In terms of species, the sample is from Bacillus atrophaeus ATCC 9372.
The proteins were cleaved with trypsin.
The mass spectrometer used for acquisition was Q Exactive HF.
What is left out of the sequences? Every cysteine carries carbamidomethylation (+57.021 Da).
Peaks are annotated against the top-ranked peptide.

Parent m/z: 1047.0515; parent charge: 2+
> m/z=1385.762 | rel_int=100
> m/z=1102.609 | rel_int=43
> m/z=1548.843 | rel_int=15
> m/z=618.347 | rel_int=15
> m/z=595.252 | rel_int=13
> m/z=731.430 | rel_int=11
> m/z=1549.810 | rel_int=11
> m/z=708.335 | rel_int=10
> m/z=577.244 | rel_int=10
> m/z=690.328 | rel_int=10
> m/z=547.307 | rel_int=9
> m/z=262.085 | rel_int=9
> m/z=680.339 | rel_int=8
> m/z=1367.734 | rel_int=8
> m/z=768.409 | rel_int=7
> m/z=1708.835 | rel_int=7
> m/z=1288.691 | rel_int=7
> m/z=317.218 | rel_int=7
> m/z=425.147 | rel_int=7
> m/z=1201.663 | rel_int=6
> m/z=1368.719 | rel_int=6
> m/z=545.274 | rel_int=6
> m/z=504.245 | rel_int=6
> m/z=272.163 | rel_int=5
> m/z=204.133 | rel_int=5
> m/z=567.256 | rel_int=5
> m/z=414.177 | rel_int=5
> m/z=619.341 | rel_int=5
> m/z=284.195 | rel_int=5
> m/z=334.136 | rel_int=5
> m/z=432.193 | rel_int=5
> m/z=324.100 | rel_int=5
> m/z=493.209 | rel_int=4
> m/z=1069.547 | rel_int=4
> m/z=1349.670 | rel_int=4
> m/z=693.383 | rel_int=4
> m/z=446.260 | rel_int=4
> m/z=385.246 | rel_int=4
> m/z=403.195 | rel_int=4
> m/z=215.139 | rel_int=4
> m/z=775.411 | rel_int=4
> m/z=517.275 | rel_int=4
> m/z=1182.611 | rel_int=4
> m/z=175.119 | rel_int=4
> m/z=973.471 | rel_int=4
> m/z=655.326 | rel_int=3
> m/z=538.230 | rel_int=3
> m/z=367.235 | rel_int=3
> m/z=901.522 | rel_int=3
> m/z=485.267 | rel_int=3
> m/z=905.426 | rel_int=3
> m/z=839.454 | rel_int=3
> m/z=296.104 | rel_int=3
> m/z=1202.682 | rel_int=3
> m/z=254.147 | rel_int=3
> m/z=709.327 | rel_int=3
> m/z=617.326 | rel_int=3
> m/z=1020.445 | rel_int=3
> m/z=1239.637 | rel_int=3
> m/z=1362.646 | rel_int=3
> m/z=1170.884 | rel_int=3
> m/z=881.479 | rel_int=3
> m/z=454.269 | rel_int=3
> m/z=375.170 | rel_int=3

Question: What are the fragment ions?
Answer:
204.133: y2
215.139: int(IT)
262.085: int(TC)
284.195: b3
296.104: int(CY-CO)
317.218: y3
324.100: int(CY)
367.235: b4-H2O
375.170: int(ITC)
385.246: b4
425.147: int(TCY)
432.193: int(GITC)
446.260: y4
517.275: a5
538.230: int(ITCY)
545.274: b5
547.307: y5
618.347: y6
680.339: a6
690.328: b6-H2O
693.383: y15++
708.335: b6
731.430: y7
901.522: y9
973.471: b9-H2O
1102.609: y12
1201.663: y13
1288.691: y14
1362.646: b14
1367.734: y15-H2O
1368.719: y15-NH3
1385.762: y15
1548.843: y16
1708.835: y17

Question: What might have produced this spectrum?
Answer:
1. IGITCYPSVGGSGIIATELGK [0.99]

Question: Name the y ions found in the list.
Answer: y2, y3, y4, y5, y6, y7, y9, y12, y13, y14, y15, y16 and y17.

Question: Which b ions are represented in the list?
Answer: b3, b4, b5, b6 and b14.

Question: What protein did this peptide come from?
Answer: N-acetyl-alpha-D-glucosaminyl L-malate synthase BshA (BATR1942_09095, A0ABM5LXX0), residues 6 to 26.